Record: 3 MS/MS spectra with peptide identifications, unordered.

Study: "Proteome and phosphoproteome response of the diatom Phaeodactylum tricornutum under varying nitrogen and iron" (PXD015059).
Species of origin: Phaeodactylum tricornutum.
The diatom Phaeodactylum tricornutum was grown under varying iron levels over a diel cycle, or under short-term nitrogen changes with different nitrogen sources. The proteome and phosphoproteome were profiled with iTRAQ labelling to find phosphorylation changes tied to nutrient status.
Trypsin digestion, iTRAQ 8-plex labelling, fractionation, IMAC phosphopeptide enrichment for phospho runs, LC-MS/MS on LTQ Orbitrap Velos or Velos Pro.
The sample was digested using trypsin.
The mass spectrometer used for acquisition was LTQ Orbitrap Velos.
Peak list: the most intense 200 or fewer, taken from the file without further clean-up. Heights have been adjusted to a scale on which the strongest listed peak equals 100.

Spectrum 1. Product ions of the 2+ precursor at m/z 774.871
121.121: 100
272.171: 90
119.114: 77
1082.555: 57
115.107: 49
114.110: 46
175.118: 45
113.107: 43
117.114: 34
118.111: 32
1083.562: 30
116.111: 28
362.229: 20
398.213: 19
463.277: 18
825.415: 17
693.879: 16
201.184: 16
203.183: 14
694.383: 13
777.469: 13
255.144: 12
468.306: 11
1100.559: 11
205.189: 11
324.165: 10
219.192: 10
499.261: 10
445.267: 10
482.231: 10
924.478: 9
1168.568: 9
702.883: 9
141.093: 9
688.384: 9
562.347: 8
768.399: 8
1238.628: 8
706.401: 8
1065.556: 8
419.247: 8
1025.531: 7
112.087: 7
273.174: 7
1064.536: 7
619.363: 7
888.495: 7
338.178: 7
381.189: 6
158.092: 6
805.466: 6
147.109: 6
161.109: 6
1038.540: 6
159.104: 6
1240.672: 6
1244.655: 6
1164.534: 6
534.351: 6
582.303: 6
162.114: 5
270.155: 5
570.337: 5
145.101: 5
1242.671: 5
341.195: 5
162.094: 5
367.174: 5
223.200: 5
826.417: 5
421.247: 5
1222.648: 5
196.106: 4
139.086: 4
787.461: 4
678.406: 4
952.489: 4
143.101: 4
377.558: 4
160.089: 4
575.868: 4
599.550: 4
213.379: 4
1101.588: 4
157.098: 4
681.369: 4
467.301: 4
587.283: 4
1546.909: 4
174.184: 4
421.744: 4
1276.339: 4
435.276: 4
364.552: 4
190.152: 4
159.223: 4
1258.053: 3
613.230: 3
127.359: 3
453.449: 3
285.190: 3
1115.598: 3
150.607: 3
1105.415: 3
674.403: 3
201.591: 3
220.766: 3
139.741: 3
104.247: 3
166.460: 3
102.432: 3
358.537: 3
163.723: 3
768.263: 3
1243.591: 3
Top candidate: [+304.2054]-GTVGSVM[+15.9949]TGS[+79.9663]PR - 99%
Backbone bonds with an ion: 9 of 11 | From protein: Uncharacterized protein (PTTT1_LOCUS42018, A0A8J9SG00) | Location: 37-48
What each peak is:
112.087: R-17 immonium
113.107: tag reporter
114.110: tag reporter
115.107: tag reporter
116.111: tag reporter
117.114: tag reporter
118.111: tag reporter
119.114: tag reporter
121.121: tag reporter
158.092: y1-17
175.118: y1
255.144: y2-17
272.171: y2
273.174: y2 isotope
341.195: y3-98
362.229: b1
398.213: y4-98
435.276: a2
445.267: b2-18
463.277: b2
499.261: y5-98
534.351: a3
562.347: b3
619.363: b4
678.406: a5
688.384: b5-18
706.401: b5
777.469: a6
787.461: b6-18
805.466: b6
952.489: b7

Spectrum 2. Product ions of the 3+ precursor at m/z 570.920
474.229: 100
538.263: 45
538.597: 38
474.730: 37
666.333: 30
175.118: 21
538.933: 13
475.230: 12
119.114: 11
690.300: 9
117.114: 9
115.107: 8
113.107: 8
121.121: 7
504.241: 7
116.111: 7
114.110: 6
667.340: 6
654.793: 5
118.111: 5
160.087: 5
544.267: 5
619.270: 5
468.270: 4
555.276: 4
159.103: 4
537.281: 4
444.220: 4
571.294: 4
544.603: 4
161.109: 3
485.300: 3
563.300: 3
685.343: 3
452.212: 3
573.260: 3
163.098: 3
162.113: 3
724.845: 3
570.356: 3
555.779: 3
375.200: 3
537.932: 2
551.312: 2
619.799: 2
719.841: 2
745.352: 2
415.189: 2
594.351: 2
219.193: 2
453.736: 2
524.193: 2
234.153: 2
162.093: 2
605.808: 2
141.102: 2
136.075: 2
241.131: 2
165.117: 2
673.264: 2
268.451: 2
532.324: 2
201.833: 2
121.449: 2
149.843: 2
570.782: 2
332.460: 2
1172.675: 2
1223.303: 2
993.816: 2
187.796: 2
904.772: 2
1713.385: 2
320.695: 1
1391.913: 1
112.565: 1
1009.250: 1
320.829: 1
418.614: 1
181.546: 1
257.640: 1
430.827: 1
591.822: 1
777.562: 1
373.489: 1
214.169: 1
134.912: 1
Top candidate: [+304.2054]-YT[+79.9663]DTRADEAER - 90%
Backbone bonds with an ion: 7 of 10 | From protein: Tr-type G domain-containing protein (PTTT1_LOCUS10887, A0A8J9X4D6) | Location: 48-58
What each peak is:
113.107: tag reporter
114.110: tag reporter
115.107: tag reporter
116.111: tag reporter
117.114: tag reporter
118.111: tag reporter
119.114: tag reporter
121.121: tag reporter
136.075: Y immonium
175.118: y1
375.200: y3
415.189: y7-17^2
444.220: DTRA internal
468.270: b1
474.229: y8^2
474.730: y8^2 isotope
475.230: y8^2 2nd isotope
504.241: y4
538.263: precursor-98^3
538.597: precursor-98^3 isotope
538.933: precursor-98^3 2nd isotope
551.312: b2-98
555.276: b7-98^2
555.779: b7-98^2 isotope
573.260: y10-98^2
619.270: y5
619.799: b8-98^2
666.333: b3-98
667.340: b3-98 isotope
673.264: y6-17
690.300: y6
719.841: b10-98^2

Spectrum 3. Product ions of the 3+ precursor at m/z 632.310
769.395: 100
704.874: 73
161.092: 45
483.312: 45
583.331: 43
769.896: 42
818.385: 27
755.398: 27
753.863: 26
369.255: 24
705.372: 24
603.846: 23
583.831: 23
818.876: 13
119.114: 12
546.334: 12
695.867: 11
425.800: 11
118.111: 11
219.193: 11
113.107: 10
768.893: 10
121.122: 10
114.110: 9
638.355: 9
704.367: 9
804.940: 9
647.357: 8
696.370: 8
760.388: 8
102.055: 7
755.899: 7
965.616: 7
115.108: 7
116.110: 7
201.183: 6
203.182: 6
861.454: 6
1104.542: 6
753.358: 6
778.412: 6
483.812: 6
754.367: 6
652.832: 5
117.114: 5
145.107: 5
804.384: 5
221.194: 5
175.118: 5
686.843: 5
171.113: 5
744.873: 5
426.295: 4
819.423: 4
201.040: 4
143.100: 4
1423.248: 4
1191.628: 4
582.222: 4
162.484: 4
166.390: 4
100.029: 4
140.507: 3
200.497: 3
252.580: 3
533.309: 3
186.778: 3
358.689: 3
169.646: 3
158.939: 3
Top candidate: [+304.2054]-K[+304.2054]LDGS[+79.9663]DSDEVAA - 99%
Backbone bonds with an ion: 7 of 11 | From protein: Uncharacterized protein (PHATRDRAFT_48315, B7G6Q2) | Location: 820-831
What each peak is:
102.055: E immonium
113.107: tag reporter
114.110: tag reporter
115.108: tag reporter
116.110: tag reporter
117.114: tag reporter
118.111: tag reporter
119.114: tag reporter
121.122: tag reporter
161.092: y2
171.113: VA internal
369.255: b1^2
425.800: b2^2
483.312: b3^2
483.812: b3^2 isotope
546.334: b5-98^2
603.846: b6-98^2
647.357: b7-98^2
652.832: b6^2
704.874: b8-98^2
705.372: b8-98^2 isotope
753.863: b8^2
754.367: b8^2 isotope
769.395: b9-98^2
769.896: b9-98^2 isotope
818.385: b9^2
965.616: b3